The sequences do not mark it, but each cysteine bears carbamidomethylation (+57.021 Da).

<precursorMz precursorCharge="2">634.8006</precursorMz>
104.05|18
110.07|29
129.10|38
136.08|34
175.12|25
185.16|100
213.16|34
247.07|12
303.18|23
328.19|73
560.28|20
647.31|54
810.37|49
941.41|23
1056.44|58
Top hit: LVDMYSAGEQR, secure, 99%
Theoretical neutral mass: 1267.5867 Da
Precursor mass error: -0.0 ppm
Explained intensity: 89%
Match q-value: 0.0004
Protein match: Matrix remodeling-associated protein 8 (Mxra8, Q5XI43)
Species: Rattus norvegicus
Observed mass: 1267.587 Da
Residues the ladder does not order: L1-V2, A7-E9
Fragment ions:
175.12  y1
303.18  y2
560.28  y5
647.31  y6
810.37  y7
941.41  y8
1056.44  y9
213.16  b2
328.19  b3
185.16  a2
247.07  internal DM
104.05  immonium M
136.08  immonium Y

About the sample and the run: organism=Rattus norvegicus. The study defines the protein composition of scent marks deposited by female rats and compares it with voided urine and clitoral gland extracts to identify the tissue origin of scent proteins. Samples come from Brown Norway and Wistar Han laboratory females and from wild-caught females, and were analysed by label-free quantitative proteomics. Sample details: method: nanoLC-MS/MS, data-dependent acquisition, label-free. The digest was prepared with trypsin.